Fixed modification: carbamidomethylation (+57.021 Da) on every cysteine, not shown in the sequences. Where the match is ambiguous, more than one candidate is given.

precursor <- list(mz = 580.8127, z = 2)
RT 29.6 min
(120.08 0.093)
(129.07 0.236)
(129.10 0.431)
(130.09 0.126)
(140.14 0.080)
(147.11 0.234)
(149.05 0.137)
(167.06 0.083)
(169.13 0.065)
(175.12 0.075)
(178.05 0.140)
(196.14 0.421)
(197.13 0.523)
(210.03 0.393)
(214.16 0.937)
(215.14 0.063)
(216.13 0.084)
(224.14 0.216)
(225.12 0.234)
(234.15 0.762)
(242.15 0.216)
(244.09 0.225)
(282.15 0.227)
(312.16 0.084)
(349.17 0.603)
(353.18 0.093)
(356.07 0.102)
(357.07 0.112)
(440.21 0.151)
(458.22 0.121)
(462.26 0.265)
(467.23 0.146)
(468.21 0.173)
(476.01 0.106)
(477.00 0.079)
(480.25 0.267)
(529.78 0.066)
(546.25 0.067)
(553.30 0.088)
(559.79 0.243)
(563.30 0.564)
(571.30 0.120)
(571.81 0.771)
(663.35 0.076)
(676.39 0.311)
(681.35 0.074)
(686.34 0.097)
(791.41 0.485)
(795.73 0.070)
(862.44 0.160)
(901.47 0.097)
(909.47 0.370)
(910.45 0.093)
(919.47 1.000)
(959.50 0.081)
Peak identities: 129.07 is internal-GA, 129.10 is y1-H2O, 130.09 is y1-NH3, 147.11 is y1, 197.13 is internal-LT-H2O, 214.16 is a2, 215.14 is internal-LT, 216.13 is y2-H2O, 224.14 is b2-H2O, 225.12 is b2-NH3, 234.15 is y2, 242.15 is b2, 244.09 is internal-GAD, 282.15 is b3-NH3, 349.17 is y3, 353.18 is b4-NH3, 462.26 is y4, 467.23 is b5-H2O, 468.21 is b5-NH3, 563.30 is y5, 571.81 is prec-H2O++, 676.39 is y6, 681.35 is b7-H2O, 791.41 is y7, 862.44 is y8, 901.47 is y9-H2O, 909.47 is b9-H2O, 910.45 is b9-NH3, 919.47 is y9
Proposed sequence: QIGADLTIN[Deamidated]SK - 0.99
PTMs: deamidation on N9
Calculated monoisotopic mass: 1159.6085 Da
Error: +2.0 ppm
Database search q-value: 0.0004
Order not shown by the fragments: Q1-I2

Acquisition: The peptides result from digestion with trypsin. Measured on LTQ Orbitrap Elite (HCD).